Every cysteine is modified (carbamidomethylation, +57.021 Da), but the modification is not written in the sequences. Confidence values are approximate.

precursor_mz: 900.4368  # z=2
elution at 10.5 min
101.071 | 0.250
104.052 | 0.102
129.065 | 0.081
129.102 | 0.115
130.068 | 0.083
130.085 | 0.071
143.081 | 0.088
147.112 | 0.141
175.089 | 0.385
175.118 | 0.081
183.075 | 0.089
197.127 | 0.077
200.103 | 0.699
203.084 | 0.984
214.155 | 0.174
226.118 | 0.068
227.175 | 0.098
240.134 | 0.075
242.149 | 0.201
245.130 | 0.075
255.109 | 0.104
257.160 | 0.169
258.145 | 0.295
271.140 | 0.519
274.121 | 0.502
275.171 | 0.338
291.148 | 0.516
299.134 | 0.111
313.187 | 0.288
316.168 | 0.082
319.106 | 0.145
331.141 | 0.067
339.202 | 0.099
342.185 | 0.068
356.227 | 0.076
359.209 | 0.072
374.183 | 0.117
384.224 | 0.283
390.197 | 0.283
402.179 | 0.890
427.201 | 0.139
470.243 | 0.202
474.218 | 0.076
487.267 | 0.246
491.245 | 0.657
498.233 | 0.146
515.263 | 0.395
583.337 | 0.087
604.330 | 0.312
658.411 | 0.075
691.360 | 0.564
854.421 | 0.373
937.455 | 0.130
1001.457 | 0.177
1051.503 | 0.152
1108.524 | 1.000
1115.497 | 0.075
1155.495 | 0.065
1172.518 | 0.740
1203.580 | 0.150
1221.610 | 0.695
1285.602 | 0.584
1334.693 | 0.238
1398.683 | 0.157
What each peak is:
ion	m/z
y1	147.11
y2	275.17
y3	390.20
y4	491.25
y5	604.33
y6	691.36
y7	854.42
y8	1001.46
y9	1115.50
y10	1172.52
y11	1285.60
y12	1398.68
b2	203.08
b3	274.12
b4	402.18
b5	515.26
y1-H2O	129.10
y1-NH3	130.09
y2-H2O	257.16
y2-NH3	258.15
y4-NH3	474.22
y8-CH4SO	937.46
y9-CH4SO	1051.50
y10-CH4SO	1108.52
y10-NH3	1155.50
y11-CH4SO	1221.61
y12-CH4SO	1334.69
b5-NH3	498.23
a2	175.09
a4	374.18
a5	487.27
int(AA)	143.08
int(AQ)	200.10
int(QI-CO)	214.16
int(II)	227.18
int(QI)	242.15
int(AAQ)	271.14
int(AQI)	313.19
int(GNM(ox))	319.11
int(AAQI)	384.22
Imm-Q	101.07
Imm-M	104.05
Rank 1: MAAQIIGNM(ox)YSLTDQK, 0.99
Cleavages seen: 14 of 15
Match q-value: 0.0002
Residues the ladder does not order: M1-A2

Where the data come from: Digest: trypsin. The instrument in this experiment was Orbitrap Fusion Lumos.